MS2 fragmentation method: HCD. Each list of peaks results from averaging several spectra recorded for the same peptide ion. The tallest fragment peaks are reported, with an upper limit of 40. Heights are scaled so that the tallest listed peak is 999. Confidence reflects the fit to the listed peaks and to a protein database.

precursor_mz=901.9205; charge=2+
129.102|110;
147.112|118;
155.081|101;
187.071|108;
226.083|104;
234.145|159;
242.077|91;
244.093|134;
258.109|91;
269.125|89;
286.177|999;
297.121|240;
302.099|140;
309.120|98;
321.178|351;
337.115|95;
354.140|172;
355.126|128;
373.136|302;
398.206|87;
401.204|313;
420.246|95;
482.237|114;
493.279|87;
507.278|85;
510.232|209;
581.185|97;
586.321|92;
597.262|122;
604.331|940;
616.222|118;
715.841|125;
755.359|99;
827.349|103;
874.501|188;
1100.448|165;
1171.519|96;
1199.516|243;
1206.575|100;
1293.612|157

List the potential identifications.
1. DSGIHSGANTC[Carbamidomethyl]VPSVSSK (0.99)

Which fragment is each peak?
129.10 y1-H2O
147.11 y1
234.15 y2
242.08 b3-H2O
321.18 y3
420.25 y4
482.24 a5
507.28 y5
510.23 b5
586.32 y6-H2O
597.26 b6
604.33 y6
715.84 y14++
1100.45 b11
1171.52 a12
1199.52 b12
1206.58 y12
1293.61 y13